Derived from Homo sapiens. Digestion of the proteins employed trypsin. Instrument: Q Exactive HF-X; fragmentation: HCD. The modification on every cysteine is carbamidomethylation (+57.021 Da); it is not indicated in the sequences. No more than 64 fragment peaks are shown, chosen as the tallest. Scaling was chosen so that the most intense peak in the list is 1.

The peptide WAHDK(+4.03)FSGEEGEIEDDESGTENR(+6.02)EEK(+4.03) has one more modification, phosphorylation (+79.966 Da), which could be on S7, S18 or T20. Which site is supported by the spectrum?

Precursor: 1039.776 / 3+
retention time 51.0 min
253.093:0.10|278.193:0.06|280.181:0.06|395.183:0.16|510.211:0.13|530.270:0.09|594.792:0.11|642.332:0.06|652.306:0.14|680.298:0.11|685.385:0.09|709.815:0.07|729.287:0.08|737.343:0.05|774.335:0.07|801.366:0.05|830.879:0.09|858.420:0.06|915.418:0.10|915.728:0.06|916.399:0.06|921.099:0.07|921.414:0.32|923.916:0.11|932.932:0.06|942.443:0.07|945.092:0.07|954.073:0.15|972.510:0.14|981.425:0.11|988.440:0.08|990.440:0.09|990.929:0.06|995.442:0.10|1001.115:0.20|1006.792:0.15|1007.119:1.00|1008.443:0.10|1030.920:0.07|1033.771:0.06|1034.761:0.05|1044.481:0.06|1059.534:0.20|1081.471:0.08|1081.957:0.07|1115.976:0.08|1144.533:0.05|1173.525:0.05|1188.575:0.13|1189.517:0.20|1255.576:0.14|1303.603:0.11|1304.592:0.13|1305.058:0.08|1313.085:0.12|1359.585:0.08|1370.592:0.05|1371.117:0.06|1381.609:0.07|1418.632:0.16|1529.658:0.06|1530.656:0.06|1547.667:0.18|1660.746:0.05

Site assignment: S7 (WAHDK(+4.03)FS(+79.97)GEEGEIEDDESGTENR(+6.02)EEK(+4.03)). Checked against y9 at 1059.534, y12 at 1418.632 and y13 at 1547.667: S7 fits, no fit for S18. A fit to y9 at 1059.534, y12 at 1418.632 and y13 at 1547.667 is obtained with S7 and not with T20.

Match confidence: 0.98
Fragment matches: 253.093 int HD, 280.181 y2, 395.183 b3, 510.211 b4, 530.270 y9^2, 594.792 y10^2, 642.332 b5, 652.306 y11^2, 680.298 b12-H3PO4^2, 685.385 y5, 709.815 y12^2, 729.287 b12^2, 774.335 y13^2, 801.366 b14-H3PO4^2, 830.879 y14^2, 858.420 b7-H3PO4, 916.399 b16-H3PO4^2, 923.916 y16^2, 954.073 y24^3, 972.510 y8, 988.440 y17^2, 1007.119 parent-H3PO4^3, 1033.771 parent-H2O^3, 1044.481 b9-H3PO4, 1059.534 y9, 1081.471 y19^2, 1115.976 y20-H3PO4^2, 1173.525 b10-H3PO4, 1188.575 y10, 1189.517 y21-H3PO4^2, 1255.576 y22-H3PO4^2, 1303.603 y11, 1313.085 y23-H3PO4^2, 1359.585 b12-H3PO4, 1370.592 b24-H3PO4^2, 1381.609 y24-H3PO4^2, 1418.632 y12, 1529.658 y13-H2O, 1530.656 y13-NH3, 1547.667 y13, 1660.746 y14